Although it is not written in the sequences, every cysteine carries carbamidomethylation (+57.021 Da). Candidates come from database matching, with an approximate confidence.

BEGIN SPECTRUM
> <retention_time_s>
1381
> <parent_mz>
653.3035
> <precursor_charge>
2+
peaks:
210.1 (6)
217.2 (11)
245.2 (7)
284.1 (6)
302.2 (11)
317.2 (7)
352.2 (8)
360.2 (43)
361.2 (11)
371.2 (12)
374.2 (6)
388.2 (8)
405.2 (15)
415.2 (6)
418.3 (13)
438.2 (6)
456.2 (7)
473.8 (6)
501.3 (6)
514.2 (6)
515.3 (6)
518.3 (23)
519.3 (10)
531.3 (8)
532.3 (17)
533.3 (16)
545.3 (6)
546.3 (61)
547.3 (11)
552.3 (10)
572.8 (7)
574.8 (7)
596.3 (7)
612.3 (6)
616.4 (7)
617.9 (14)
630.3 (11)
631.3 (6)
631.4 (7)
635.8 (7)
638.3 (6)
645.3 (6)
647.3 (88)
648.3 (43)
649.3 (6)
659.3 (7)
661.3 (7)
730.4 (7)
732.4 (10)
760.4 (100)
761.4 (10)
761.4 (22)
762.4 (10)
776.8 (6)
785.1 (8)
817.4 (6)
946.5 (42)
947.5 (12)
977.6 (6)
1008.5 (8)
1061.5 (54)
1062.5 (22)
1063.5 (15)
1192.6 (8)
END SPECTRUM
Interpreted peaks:
* 418.3 = y(3) +WGR
* 532.3 = y(4) +N
* 647.3 = y(5) +D
* 760.4 = y(6) +L
* 946.5 = y(7) +W
* 473.8 = y(7)^2
* 1061.5 = y(8) +D
* 531.3 = y(8)^2
* 1192.6 = y(9) +M
* 245.2 = b(2) +IM
* 360.2 = b(3) +D
* 546.3 = b(4) +W
* 659.3 = b(5) +L
* 514.2 = y(4)-18
* 515.3 = y(4)-17
* 630.3 = y(5)-17
* 217.2 = a(2)
* 518.3 = a(4)
* 361.2 = b(3) iso1
* 547.3 = b(4) iso1
* 648.3 = y(5) iso1
* 761.4 = y(6) iso1
* 947.5 = y(7) iso1
* 1062.5 = y(8) iso1
ID: IMDWLDNWGR (firm)
Modifications: none | Precursor error: -3.6 ppm | Protein's organism: Saccharomyces cerevisiae

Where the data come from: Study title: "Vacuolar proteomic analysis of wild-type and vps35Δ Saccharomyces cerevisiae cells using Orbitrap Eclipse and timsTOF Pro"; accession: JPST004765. The sample was sourced from Saccharomyces cerevisiae. Sample details: strain: BY4741; material: isolated vacuoles; genotype: vps35 deletion; time: stationary phase. Digestion was done with trypsin. MS2 resolution: low (0.5 m/z tolerance).